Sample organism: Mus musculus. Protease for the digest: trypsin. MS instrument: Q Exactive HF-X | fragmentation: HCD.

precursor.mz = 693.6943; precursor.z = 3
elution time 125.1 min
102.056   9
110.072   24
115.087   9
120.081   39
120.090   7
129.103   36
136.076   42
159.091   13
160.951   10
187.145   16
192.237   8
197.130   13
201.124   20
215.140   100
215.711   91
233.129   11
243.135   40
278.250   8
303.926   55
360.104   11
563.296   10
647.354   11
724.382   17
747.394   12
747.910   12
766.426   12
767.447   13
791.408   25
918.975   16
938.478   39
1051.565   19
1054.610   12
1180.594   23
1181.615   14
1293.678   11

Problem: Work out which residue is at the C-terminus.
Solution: Arginine [R].

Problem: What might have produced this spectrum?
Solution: LEDDLSLLEIFVEMEKR
Confidence: secure, 99%

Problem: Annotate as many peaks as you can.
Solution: {"102.056": "imm(E)", "120.081": "imm(F)", "201.124": "int(LS)", "215.140": "a2", "243.135": "b2", "360.104": "int(EDD)", "563.296": "y4", "647.354": "y10(2+)", "747.394": "y12(2+)", "791.408": "y6", "918.975": "y15(2+)", "938.478": "y7", "1051.565": "y8", "1180.594": "y9", "1293.678": "y10"}

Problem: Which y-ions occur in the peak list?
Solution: y4, y6, y7, y8, y9, y10, y12 and y15.

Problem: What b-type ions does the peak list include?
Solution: b2.

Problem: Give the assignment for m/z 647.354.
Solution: That's y10(2+) at m/z 647.354, in other words the last 10 residues (LEIFVEMEKR), charge 2+.

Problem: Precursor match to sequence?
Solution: The calculated m/z is 693.6941, so the error is +0.2 ppm.